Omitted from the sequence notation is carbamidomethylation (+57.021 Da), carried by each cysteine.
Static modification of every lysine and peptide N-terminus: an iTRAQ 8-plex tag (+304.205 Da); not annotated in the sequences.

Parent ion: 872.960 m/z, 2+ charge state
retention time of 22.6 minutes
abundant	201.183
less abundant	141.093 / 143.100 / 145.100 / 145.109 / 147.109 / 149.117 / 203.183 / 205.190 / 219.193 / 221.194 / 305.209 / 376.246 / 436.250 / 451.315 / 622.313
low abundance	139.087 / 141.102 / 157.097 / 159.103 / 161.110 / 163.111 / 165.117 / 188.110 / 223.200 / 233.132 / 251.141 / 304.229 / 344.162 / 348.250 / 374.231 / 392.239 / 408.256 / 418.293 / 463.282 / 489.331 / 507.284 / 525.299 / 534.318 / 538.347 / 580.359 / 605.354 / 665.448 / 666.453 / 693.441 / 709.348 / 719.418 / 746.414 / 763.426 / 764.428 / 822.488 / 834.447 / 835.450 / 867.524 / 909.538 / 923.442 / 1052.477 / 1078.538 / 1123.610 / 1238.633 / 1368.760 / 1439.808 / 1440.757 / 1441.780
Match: MAN[+0.9840]SVDEIEK [very strong]
Intensity explained: 22%
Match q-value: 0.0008
Protein: oligopeptidase A (MAE_12310, B0JT09)
Position in protein: 291-300
Precursor neutral mass: 1743.905 Da
Residues whose order the peaks leave open: V5-D6
Assigned peaks: 305.209 [tag ion], 408.256 [a1], 436.250 [b1], 451.315 [y1], 507.284 [b2], 580.359 [y2], 622.313 [b3], 693.441 [y3], 709.348 [b4], 822.488 [y4], 923.442 [b6], 1052.477 [b7], 1123.610 [y7], 1238.633 [y8]

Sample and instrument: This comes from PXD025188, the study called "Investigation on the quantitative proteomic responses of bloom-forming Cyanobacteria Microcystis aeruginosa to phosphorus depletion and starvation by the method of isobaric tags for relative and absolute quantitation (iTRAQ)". Sampled organism(s): Microcystis aeruginosa. Experimental condition: strain: FACHB-905; material: cells; medium: BG-11 with varied phosphorus; time: 7 days; mixed conditions: phosphorus 5.4 mg/L (2 replicates), 0.054 mg/L (3 replicates), 0 mg/L (3 replicates); fraction: SCX fraction 6. Proteins were proteolysed with trypsin. Precursors were fragmented using HCD; instrument: Q Exactive HF.